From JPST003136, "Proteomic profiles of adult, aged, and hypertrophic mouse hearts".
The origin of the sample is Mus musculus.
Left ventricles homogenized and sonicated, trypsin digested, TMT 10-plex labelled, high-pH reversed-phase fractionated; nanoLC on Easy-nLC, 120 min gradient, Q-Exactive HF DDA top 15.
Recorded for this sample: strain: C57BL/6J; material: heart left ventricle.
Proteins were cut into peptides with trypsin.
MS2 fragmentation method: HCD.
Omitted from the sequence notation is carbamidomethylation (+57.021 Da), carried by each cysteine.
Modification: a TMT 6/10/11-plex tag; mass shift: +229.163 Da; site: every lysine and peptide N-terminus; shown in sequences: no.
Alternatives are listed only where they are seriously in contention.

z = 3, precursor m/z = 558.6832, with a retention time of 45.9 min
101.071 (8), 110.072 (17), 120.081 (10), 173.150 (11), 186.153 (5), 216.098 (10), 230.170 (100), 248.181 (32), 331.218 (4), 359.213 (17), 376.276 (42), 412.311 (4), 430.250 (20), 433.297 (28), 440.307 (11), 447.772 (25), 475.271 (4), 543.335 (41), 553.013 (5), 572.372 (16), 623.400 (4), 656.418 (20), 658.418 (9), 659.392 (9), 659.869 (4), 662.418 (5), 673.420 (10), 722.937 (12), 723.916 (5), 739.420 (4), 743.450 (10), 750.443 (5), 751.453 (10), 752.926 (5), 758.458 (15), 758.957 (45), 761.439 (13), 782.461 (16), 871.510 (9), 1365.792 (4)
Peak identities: 376.276 -> y1 +K, 433.297 -> y2 +G, 658.418 -> y10²⁺, 359.213 -> b1 +E, 430.250 -> b2 +A, 543.335 -> b3 +L, 656.418 -> b4 +I, 743.450 -> b5 +S, 871.510 -> b6 +Q, 572.372 -> y3-NH3, 673.420 -> y4-NH3, 331.218 -> a1, 101.071 -> immonium Q, 230.170 -> tag ion
Assignment: EALISQLTRGK
Reliability: secure
Modifications: only the fixed ones
Elemental formula: C68[13C]8H134N18[15N]2O21
Calculated monoisotopic mass: 1673.0241 Da
Mass error: +2.2 ppm
Share of listed intensity explained: 54%
Bond coverage: 8 of 10
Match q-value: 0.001